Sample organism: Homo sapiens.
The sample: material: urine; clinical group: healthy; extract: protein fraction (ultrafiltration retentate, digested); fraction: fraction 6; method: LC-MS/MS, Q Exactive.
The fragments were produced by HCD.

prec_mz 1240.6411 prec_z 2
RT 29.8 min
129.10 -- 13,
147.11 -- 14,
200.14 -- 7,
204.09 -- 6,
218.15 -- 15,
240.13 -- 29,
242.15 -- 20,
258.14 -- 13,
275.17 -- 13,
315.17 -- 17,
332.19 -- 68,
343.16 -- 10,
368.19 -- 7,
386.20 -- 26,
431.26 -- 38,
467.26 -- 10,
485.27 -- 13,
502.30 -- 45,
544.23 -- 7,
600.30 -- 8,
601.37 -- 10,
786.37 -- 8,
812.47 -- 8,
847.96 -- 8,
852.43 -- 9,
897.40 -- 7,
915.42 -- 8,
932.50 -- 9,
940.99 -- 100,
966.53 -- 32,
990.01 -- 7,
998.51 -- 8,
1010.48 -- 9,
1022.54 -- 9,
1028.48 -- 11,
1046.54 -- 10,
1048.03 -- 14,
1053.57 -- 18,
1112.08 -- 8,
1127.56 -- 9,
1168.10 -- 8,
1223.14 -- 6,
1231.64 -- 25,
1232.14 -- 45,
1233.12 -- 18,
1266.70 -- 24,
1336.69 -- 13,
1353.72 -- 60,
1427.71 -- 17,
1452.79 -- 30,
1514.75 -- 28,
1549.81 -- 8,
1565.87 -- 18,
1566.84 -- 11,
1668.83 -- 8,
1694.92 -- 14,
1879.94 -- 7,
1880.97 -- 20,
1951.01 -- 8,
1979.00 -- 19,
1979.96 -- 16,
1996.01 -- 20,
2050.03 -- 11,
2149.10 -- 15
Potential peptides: {"GSIQVDGEELVSGRSPGPNVAVNAK": 0.99}
Formula: C104H174N32O38 | Measured neutral mass: 2479.268 Da
Matched peaks: y1 +K = 147.11, y2 +A = 218.15, y3 +N = 332.19, y4 +V = 431.26, y5 +A = 502.30, y6 +V = 601.37, y8 +PN = 812.47, y10 +PG = 966.53, y11 +S = 1053.57, y13 +GR = 1266.70, y14 +S = 1353.72, y15 +V = 1452.79, y16 +L = 1565.87, y17 +E = 1694.92, y17 2+ = 847.96, y19 +GE = 1880.97, y19 2+ = 940.99, y20 +D = 1996.01, y20 2+ = 998.51, y21 2+ +V = 1048.03, y22 2+ +Q = 1112.08, b3 +GSI = 258.14, b4 +Q = 386.20, b5 +V = 485.27, b6 +D = 600.30, b8 +GE = 786.37, b9 +E = 915.42, b10 +L = 1028.48, b11 +V = 1127.56, b14 +SGR = 1427.71, b15 +S = 1514.75, b17 +PG = 1668.83, b19 +PN = 1879.94, b20 +V = 1979.00, b20 2+ = 990.01, b21 +A = 2050.03, b22 +V = 2149.10, y1-H2O = 129.10, y2-H2O = 200.14, y3-NH3 = 315.17, y14-NH3 = 1336.69, y19-NH3 2+ = 932.50, b3-H2O = 240.13, b4-H2O = 368.19, b5-H2O = 467.26, b9-H2O = 897.40, b10-H2O = 1010.48, prec-H2O 2+ = 1231.64, prec-NH3 2+ = 1232.14, internal IQ = 242.15, internal QVD = 343.16